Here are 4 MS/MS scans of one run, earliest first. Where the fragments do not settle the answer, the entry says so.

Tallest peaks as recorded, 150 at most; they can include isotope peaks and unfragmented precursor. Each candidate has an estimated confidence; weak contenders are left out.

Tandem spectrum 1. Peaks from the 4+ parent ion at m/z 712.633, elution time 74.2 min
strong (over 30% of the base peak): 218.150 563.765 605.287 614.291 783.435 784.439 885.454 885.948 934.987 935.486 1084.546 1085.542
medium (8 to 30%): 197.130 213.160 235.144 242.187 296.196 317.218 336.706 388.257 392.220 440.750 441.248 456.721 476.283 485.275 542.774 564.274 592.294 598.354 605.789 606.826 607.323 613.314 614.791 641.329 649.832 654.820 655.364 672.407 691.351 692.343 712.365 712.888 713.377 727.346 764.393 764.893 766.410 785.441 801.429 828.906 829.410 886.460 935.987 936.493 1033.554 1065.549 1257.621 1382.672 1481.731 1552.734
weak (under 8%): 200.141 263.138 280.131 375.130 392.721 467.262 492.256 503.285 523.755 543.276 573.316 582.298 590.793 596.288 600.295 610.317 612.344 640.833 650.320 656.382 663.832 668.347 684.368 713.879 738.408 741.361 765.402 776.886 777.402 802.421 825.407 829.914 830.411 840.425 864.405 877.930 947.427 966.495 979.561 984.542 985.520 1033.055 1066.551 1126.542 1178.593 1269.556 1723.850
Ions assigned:
y2-H2O	200.141
y2	218.150
PVV internal	296.196
y3	317.218
y4	388.257
b7++	392.220
b7++ isotope	392.721
b8++	440.750
b8++ isotope	441.248
b4-H2O	467.262
b4	485.275
y5	503.285
b5	598.354
b6	655.364
y7	691.351
y16++	764.393
y16++ isotope	764.893
y16++ 2nd isotope	765.402
b7-NH3	766.410
b7	783.435
b7 isotope	784.439
b7 2nd isotope	785.441
y17++	828.906
y17++ isotope	829.410
y17++ 2nd isotope	829.914
y17++ 3rd isotope	830.411
y18++	885.454
y18++ isotope	885.948
y19++	934.987
y19++ isotope	935.486
y19++ 2nd isotope	935.987
y19++ 3rd isotope	936.493
b9	979.561
y21++	1033.055
y21++ isotope	1033.554
y14	1257.621
Hits: {"VAEK(+57.02)LGQPVVIENRPGAGGNIGMDAVAK": "50%", "(+57.02)-VAEKLGQPVVIENRPGAGGNIGMDAVAK": "25%"}
Localization is not certain.
Precursor neutral mass: 2846.503 Da

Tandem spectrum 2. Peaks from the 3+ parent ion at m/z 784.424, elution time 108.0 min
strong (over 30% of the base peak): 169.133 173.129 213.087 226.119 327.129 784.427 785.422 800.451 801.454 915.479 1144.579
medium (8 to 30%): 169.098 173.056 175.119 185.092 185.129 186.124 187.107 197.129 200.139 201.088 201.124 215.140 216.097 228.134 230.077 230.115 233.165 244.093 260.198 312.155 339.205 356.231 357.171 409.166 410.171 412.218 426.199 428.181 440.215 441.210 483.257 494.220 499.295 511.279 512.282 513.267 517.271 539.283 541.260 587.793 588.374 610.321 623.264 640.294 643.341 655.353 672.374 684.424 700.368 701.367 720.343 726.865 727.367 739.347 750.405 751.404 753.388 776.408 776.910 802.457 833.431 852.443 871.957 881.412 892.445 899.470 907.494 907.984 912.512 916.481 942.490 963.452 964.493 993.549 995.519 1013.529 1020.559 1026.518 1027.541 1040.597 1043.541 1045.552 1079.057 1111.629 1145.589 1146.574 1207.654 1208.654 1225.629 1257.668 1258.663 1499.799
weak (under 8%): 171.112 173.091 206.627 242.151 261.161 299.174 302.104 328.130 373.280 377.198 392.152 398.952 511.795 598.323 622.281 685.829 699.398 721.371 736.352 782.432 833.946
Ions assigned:
a2	169.133
b2	197.129
y2	260.198
NLA internal	299.174
b3	312.155
PDN internal	327.129
PDN internal isotope	328.130
LGK(+57.02) internal	356.231
y3	373.280
b4-NH3	409.166
b4	426.199
PDTN internal	428.181
PDNL internal	440.215
y9-H2O++	513.267
b5	539.283
PDTNI internal	541.260
y5	588.374
b6	610.321
PDNLAE internal	640.294
y13++	750.405
b14++	776.408
b14++ isotope	776.910
y7-H2O	782.432
y7	800.451
y7 isotope	801.454
y7 2nd isotope	802.457
b8	852.443
b9-NH3	892.445
y8	915.479
y8 isotope	916.481
y18++	1020.559
y9-NH3	1026.518
y9	1043.541
y10	1144.579
y10 isotope	1145.589
b11	1207.654
b11 isotope	1208.654
y11	1257.668
y11 isotope	1258.663
y13	1499.799
Hits: {"VPDNLAELGK(+57.02)LTQDPDTNIIK": "75%"}
Precursor neutral mass: 2350.250 Da

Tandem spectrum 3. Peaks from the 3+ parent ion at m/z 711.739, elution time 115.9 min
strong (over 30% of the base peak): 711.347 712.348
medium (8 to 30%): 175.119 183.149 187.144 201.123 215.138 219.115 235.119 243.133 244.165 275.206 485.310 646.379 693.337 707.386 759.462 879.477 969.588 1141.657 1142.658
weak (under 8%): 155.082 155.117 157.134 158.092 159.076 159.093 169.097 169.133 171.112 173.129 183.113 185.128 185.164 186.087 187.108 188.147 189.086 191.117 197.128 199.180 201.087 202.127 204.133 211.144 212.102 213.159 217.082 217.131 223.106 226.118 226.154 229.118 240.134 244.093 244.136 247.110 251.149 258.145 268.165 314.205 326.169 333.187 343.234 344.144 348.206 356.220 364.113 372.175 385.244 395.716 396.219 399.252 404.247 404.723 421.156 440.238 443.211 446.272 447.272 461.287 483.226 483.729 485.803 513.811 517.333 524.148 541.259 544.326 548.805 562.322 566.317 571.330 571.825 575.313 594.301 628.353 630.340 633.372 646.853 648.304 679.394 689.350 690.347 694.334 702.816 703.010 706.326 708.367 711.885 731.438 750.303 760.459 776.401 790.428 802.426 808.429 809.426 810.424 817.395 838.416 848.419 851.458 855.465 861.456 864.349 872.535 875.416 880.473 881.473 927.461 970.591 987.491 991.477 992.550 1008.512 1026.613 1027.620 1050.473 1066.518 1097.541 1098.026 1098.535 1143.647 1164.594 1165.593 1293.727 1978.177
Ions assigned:
b2-CH4SO	183.113
a2	219.115
b2	247.110
GPL internal	268.165
y2	275.206
ELE internal	372.175
b7-H2O++	395.716
b7-H2O++ isotope	396.219
y3	404.247
b7++	404.723
b8++	440.238
VPHL internal	447.272
PHLI internal	461.287
y8++	485.310
y9++	513.811
y4	517.333
y10-H2O++	562.322
y10++	571.330
b5	594.301
y5-H2O	628.353
PHLITA internal	633.372
y5	646.379
a6	679.394
b6	707.386
y6	759.462
y6 isotope	760.459
b7-H2O	790.428
b7	808.429
b7 isotope	809.426
b7 2nd isotope	810.424
b8-H2O	861.456
y7	872.535
b8	879.477
b8 isotope	880.473
b8 2nd isotope	881.473
y8	969.588
y8 isotope	970.591
b9	992.550
y9	1026.613
y9 isotope	1027.620
y10	1141.657
y10 isotope	1142.658
b11	1164.594
b11 isotope	1165.593
Hits: {"M(+15.99)VPHLITALN(+0.98)GPLLELEKK": "90%"}
Taxon: Cupriavidus metallidurans
Precursor neutral mass: 2132.195 Da

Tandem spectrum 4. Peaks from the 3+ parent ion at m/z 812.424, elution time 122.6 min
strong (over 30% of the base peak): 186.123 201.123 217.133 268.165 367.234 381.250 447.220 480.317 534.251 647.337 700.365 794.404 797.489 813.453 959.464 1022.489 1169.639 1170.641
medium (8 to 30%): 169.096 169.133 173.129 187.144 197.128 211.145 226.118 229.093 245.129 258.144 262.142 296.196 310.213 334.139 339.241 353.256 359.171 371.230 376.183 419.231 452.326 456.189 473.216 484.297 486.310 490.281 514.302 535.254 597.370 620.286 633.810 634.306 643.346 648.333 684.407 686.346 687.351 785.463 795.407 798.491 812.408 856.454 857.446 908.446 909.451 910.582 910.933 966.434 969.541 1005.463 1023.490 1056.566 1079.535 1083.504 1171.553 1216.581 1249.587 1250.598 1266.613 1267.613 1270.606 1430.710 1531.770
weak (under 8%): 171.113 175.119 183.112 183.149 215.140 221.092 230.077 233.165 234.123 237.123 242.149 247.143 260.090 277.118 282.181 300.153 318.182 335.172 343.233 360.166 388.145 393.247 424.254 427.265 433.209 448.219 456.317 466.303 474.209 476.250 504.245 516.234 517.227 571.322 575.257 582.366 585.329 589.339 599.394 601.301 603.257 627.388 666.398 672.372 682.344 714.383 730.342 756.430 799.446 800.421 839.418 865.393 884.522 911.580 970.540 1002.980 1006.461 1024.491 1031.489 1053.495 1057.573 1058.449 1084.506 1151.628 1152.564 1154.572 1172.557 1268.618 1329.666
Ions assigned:
a2	173.129
b2-H2O	183.112
b2	201.123
SLG internal	258.144
SGD internal	260.090
y2	262.142
b3-H2O	296.196
a4	343.233
PFN internal	359.171
b4	371.230
y3	376.183
SAND internal	388.145
FISA internal	419.231
IK(+57.02)Q internal	427.265
y4	447.220
y4 isotope	448.219
b5-H2O	466.303
PFNN internal	473.216
K(+57.02)QLS internal	514.302
y5-NH3	517.227
y5	534.251
y5 isotope	535.254
b11++	585.329
PFNNF internal	620.286
y11++	633.810
y11++ isotope	634.306
y6	647.337
y7	794.404
y7 isotope	795.407
b7	797.489
b7 isotope	798.491
y8	908.446
y8 isotope	909.451
y9-NH3	1005.463
y9-NH3 isotope	1006.461
y9	1022.489
y9 isotope	1023.490
y9 2nd isotope	1024.491
y11-NH3	1249.587
y11-NH3 isotope	1250.598
y11	1266.613
y11 isotope	1267.613
y11 2nd isotope	1268.618
Hits: {"ISLGIK(+57.02)QLSGDPFNNFISANDK": "75%"}
Precursor neutral mass: 2434.250 Da

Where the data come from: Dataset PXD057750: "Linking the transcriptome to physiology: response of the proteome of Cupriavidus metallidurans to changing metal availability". Source organism: Cupriavidus metallidurans CH34. Sample conditions: medium: Tris-buffered mineral salt medium with sodium gluconate. Proteolytic enzyme: trypsin. The instrument was Orbitrap Exploris 480, and the fragmentation method was HCD.